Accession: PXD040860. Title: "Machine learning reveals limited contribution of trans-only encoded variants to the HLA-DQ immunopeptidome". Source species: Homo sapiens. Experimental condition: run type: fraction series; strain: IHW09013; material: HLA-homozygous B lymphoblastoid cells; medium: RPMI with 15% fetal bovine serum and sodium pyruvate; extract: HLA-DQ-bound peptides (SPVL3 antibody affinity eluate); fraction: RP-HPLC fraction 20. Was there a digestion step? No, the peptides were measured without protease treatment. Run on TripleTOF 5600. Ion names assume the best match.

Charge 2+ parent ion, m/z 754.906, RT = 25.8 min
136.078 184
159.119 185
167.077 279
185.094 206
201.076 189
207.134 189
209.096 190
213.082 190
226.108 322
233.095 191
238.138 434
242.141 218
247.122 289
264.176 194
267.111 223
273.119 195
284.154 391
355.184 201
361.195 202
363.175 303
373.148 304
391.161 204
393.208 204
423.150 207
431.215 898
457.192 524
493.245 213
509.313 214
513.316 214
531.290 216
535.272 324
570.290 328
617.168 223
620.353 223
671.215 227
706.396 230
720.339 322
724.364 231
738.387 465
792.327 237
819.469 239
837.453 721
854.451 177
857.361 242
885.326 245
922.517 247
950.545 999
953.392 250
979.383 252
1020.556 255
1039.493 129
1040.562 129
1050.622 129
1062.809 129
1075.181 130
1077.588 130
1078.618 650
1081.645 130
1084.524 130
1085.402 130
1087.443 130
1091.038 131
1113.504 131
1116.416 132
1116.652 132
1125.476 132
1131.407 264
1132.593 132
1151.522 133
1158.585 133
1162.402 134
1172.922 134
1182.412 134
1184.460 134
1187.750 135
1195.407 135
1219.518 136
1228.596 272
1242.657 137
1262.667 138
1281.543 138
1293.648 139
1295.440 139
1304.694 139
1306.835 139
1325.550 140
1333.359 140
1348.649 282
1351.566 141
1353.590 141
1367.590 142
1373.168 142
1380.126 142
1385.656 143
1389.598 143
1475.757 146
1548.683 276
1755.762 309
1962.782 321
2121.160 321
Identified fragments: y2 +VE at 247.12 | y4 +PS at 431.22 | b4 at 355.18 | b6 +SQ at 570.29 | b8 +PA at 738.39 | b9 +V at 837.45 | b10 +L at 950.55 | b11 +Q at 1078.62 | b13 +PS at 1262.67 | y9-NH3 at 922.52 | b8-H2O at 720.34 | b12-NH3 at 1158.59 | PAVLQ internal at 509.31
Assignment: LPGSSQPAVLQPSVE
Certainty: 0.99
Formula: C66H109N17O23
Theoretical neutral mass: 1507.7882 Da
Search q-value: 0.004
Source protein: Secretory carrier-associated membrane protein 2 (SCAMP2, O15127)
Position in protein: 54-68
Species: Homo sapiens